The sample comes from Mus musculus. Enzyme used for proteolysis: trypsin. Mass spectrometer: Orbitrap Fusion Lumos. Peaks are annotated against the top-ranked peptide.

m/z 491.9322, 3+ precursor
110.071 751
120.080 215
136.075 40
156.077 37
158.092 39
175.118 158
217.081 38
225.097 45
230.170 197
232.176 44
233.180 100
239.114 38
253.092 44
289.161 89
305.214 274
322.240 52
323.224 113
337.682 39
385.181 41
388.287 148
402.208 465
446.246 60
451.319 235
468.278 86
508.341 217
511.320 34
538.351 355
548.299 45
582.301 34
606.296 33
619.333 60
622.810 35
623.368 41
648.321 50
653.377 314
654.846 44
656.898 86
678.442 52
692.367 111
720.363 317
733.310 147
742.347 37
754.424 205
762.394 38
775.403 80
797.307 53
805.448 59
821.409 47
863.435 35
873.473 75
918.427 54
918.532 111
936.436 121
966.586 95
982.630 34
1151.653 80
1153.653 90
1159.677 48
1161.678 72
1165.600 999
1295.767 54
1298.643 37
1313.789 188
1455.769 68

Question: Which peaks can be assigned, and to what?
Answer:
mz,ion
451.319,y1
538.351,y2
653.377,y3
754.424,y4
446.246,y5++
468.278,b1
720.363,b3
821.409,b4
936.436,b5
873.473,y5-H2O
918.427,b5-H2O
692.367,a3
217.081,int TD
225.097,int DH-CO
239.114,int HT
253.092,int DH
110.071,imm H
136.075,imm Y
305.214,whole tag

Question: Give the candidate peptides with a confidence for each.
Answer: [+304.2071]-YDHTDSK[+304.2071]
Estimated confidence: 99%

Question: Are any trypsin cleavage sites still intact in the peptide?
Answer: No missed sites.